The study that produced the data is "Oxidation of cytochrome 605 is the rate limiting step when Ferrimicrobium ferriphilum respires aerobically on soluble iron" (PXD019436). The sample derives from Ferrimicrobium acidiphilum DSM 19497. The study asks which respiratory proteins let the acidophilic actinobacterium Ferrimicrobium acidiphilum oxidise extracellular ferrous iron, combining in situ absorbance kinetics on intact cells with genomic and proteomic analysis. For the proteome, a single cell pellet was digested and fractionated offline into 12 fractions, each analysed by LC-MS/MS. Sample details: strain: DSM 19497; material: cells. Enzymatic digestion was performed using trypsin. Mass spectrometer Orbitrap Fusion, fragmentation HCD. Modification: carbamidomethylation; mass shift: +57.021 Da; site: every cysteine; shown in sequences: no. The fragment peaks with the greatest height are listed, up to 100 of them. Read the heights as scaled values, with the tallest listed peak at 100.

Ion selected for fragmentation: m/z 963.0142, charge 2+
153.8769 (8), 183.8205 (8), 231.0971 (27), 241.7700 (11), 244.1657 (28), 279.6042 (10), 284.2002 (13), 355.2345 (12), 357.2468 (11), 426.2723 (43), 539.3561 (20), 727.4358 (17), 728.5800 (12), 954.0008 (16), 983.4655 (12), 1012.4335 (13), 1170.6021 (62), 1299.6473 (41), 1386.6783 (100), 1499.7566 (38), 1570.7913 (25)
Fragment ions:
| m/z | ion |
|---|---|
| 244.17 | y2 |
| 284.20 | b3 |
| 355.23 | b4 |
| 357.25 | y3 |
| 426.27 | b5 |
| 539.36 | b6 |
| 727.44 | y7 |
| 1170.60 | y12 |
| 1299.65 | y13 |
| 1386.68 | y14 |
| 1499.76 | y15 |
| 1570.79 | y16 |
Candidates:
1. AVLAALSEGDDGVLDAALPK (confidence 90%)
Modifications: none
Molecular formula: C84H141N21O30
Calculated monoisotopic mass: 1924.0153 Da
Precursor error: -0.8 ppm
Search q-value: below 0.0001
Specificity: one end was not made by the enzyme
Residues whose order the peaks leave open: A1-L3, G9-V13, L14-A17, P19-K20